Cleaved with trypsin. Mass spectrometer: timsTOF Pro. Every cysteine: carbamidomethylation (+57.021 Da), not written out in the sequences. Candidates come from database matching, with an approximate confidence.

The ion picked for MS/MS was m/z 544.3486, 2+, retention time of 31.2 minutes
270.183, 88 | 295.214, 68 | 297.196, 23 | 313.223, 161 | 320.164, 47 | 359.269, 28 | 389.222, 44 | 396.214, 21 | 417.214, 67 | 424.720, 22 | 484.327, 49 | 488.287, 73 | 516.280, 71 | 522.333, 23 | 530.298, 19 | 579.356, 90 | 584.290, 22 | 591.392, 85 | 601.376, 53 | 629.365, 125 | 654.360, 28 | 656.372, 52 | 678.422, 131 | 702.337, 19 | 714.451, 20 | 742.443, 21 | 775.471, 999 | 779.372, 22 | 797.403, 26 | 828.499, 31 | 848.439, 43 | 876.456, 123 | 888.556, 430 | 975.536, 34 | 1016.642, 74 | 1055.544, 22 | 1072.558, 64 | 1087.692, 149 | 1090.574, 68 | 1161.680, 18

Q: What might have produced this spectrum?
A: {"AKLPVGYVLK": 0.99}

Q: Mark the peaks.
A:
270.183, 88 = n/a | 295.214, 68 = b3-H2O | 297.196, 23 = n/a | 313.223, 161 = b3 | 320.164, 47 = n/a | 359.269, 28 = y3 | 389.222, 44 = n/a | 396.214, 21 = n/a | 417.214, 67 = internal-PVGY | 424.720, 22 = n/a | 484.327, 49 = n/a | 488.287, 73 = n/a | 516.280, 71 = internal-PVGYV | 522.333, 23 = y4 | 530.298, 19 = n/a | 579.356, 90 = y5 | 584.290, 22 = n/a | 591.392, 85 = n/a | 601.376, 53 = n/a | 629.365, 125 = internal-PVGYVL | 654.360, 28 = n/a | 656.372, 52 = n/a | 678.422, 131 = y6 | 702.337, 19 = n/a | 714.451, 20 = n/a | 742.443, 21 = n/a | 775.471, 999 = y7 | 779.372, 22 = n/a | 797.403, 26 = n/a | 828.499, 31 = b8 | 848.439, 43 = n/a | 876.456, 123 = n/a | 888.556, 430 = y8 | 975.536, 34 = n/a | 1016.642, 74 = y9 | 1055.544, 22 = n/a | 1072.558, 64 = n/a | 1087.692, 149 = parent | 1090.574, 68 = n/a | 1161.680, 18 = n/a

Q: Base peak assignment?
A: m/z 775.471 corresponds to y7, i.e. the last 7 residues (PVGYVLK), charge 1+.